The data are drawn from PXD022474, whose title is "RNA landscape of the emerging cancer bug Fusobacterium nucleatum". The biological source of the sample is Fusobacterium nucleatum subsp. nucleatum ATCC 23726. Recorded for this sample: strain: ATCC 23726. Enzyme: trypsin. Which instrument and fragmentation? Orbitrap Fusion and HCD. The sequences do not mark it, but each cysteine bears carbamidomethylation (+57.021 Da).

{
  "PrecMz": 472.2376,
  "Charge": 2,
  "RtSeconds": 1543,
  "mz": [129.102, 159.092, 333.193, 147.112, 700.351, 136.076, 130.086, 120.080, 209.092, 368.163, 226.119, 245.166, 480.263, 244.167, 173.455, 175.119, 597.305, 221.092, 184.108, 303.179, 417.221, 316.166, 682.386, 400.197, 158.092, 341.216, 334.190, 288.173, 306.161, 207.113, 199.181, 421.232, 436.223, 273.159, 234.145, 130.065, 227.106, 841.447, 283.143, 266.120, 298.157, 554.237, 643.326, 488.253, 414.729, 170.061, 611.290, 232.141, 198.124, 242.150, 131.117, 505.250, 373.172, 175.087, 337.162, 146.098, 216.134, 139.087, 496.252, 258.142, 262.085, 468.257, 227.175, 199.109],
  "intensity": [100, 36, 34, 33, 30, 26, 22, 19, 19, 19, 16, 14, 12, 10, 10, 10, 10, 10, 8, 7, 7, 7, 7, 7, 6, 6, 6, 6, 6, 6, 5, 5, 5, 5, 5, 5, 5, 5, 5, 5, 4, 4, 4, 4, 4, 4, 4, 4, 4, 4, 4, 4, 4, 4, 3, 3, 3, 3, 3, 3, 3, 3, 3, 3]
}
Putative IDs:
1. DKGYFWK (prob. 0.99)
Calculated monoisotopic mass: 942.4600 Da
Matched intensity: 61%
Cleavages seen: 6 of 6
Protein match: Beta-eliminating lyase (tnaA, D5RF17)
Protein's organism: Fusobacterium nucleatum
Stretches of unproven order: none
Fragment ions: 147.112: y(1), 333.193: y(2), 480.263: y(3), 643.326: y(4), 700.351: y(5), 414.729: y(6)++, 611.290: b(5), 129.102: y(1)-H2O, 130.086: y(1)-NH3, 316.166: y(2)-NH3, 226.119: b(2)-H2O, 227.106: b(2)-NH3, 283.143: b(3)-H2O, 216.134: a(2), 273.159: a(3), 221.092: internal GY, 368.163: internal GYF, 120.080: imm F, 136.076: imm Y, 159.092: imm W